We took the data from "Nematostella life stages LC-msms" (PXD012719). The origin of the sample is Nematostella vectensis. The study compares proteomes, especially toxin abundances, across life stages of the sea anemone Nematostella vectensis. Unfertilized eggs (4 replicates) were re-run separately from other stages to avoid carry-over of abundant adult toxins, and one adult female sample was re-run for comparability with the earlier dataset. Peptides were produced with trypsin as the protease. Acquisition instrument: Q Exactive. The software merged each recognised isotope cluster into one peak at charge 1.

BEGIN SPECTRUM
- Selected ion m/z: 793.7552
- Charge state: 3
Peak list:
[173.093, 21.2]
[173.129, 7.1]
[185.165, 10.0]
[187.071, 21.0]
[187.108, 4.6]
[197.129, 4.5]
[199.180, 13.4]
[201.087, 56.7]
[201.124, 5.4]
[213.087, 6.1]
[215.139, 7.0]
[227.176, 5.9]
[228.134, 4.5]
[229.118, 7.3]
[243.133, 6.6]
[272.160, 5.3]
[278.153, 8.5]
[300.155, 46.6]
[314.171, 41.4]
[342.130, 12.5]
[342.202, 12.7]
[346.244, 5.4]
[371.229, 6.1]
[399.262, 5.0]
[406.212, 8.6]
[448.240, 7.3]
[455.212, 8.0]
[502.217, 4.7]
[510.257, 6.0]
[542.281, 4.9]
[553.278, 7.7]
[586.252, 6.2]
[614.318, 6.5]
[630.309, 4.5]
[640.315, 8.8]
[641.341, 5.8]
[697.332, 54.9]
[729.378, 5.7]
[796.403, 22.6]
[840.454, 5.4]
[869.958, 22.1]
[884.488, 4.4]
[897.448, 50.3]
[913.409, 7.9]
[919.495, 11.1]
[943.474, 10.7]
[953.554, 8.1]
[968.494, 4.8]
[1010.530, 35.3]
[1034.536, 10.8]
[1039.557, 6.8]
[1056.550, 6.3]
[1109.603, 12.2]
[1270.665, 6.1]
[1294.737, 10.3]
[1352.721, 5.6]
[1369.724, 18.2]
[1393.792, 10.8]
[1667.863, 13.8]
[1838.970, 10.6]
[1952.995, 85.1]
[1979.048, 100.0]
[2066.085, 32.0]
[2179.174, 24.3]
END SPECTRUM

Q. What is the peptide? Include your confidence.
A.
#1 AELIDVASDLDKVITVGSFGAMK (confidence 99%)

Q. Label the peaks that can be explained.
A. a2 at 173.093 | int(TV-CO) at 173.129 | int(IT-H2O) at 197.129 | int(LI-CO) at 199.180 | b2 at 201.087 | int(TV) at 201.124 | int(IT) at 215.139 | int(LI) at 227.176 | int(ID) at 229.118 | int(EL) at 243.133 | y2 at 278.153 | b3 at 314.171 | int(LID) at 342.202 | int(ITVG) at 371.229 | y4 at 406.212 | b5 at 542.281 | y5 at 553.278 | y6 at 640.315 | b6 at 641.341 | y7 at 697.332 | y8 at 796.403 | y17^2 at 869.958 | y9 at 897.448 | y18^2 at 919.495 | y19-NH3^2 at 968.494 | y10 at 1010.530 | y11 at 1109.603 | b12 at 1270.665 | y13 at 1352.721 | b13 at 1369.724 | y16 at 1667.863 | y19 at 1952.995 | y20 at 2066.085 | y21 at 2179.174

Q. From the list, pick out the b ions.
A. b2, b3, b5, b6, b12 and b13.

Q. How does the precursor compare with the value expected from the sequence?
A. The calculated m/z equals 793.7540; accordingly, the error equals +1.5 ppm.